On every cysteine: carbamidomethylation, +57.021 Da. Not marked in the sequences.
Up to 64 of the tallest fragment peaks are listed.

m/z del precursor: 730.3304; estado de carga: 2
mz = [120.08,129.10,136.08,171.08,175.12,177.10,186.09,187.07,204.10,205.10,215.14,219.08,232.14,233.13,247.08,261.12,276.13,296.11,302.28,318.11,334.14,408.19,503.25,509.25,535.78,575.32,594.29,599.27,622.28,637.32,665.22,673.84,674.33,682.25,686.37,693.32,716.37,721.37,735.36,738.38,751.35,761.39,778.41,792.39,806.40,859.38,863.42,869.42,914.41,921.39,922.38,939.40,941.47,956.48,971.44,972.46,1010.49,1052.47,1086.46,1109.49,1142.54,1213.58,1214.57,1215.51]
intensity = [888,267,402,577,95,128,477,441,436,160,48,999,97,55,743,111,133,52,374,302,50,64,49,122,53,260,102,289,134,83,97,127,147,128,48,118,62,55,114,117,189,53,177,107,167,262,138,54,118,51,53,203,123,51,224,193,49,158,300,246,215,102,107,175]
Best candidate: DMASNYKELGFQG [0.99]
Modifications: none
Chemical formula: C63H94N16O22S
Protein match: Myoglobin (MB, P02144)
Organism: Homo sapiens
Observed mass: 1458.646 Da
Order taken from the database: D1-M2, S4-N5, K7-E8, Q12-G13
Fragment ions:
* 204.10 = y2
* 408.19 = y4
* 778.41 = y7
* 941.47 = y8
* 1142.54 = y10
* 1213.58 = y11
* 247.08 = b2
* 318.11 = b3
* 682.25 = b6
* 939.40 = b8
* 1052.47 = b9
* 1109.49 = b10
* 186.09 = y2-H2O
* 187.07 = y2-NH3
* 334.14 = y3-NH3
* 761.39 = y7-NH3
* 665.22 = b6-NH3
* 921.39 = b8-H2O
* 219.08 = a2
* 177.10 = int(GF-CO)
* 205.10 = int(GF)
* 276.13 = int(FQ)
* 120.08 = imm. F
* 136.08 = imm. Y

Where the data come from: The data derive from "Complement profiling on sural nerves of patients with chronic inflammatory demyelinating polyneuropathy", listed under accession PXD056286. Taxonomy: Homo sapiens. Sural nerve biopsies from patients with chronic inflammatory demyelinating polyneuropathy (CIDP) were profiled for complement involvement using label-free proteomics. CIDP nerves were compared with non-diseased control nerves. Recorded for this sample: material: sural nerve. Proteolysis: trypsin. Spectra were recorded on Q Exactive HF using HCD fragmentation.